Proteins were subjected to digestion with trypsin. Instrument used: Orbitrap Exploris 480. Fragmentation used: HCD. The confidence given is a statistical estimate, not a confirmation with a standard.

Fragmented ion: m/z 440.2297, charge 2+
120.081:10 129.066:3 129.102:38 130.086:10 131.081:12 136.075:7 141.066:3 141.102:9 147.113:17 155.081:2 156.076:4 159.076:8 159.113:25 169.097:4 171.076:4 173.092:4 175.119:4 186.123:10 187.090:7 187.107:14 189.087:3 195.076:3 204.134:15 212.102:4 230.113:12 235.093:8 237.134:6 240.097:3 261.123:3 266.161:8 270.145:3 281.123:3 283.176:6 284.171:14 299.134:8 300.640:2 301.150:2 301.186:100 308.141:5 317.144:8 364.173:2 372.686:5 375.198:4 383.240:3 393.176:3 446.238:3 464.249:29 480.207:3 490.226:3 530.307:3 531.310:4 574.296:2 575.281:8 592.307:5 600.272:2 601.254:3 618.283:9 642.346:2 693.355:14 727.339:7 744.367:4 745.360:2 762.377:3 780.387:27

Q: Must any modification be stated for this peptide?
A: No modification to report.

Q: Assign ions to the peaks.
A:
147.113 → y1
204.134 → y2
301.186 → y3
464.249 → y4
592.307 → y5
693.355 → y6
780.387 → y7
187.107 → b2
129.102 → y1-H2O
130.086 → y1-NH3
186.123 → y2-H2O
283.176 → y3-H2O
446.238 → y4-H2O
575.281 → y5-NH3
762.377 → y7-H2O
169.097 → b2-H2O
270.145 → b3-H2O
159.113 → a2
155.081 → int(PG)
171.076 → int(ST-H2O)
189.087 → int(ST)
212.102 → int(TQ-H2O)
230.113 → int(TQ)
261.123 → int(YP)
299.134 → int(STQ-H2O)
317.144 → int(STQ)
393.176 → int(TQY)
480.207 → int(STQY)
490.226 → int(TQYP)
136.075 → imm(Y)

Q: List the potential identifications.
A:
1. VSTQYPGK, 0.99

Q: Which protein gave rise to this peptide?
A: Importin N-terminal domain-containing protein (AXG93_3678s1050, A0A176W7M5), residues 927 to 934; the same sequence is also encoded elsewhere (other genes: 1).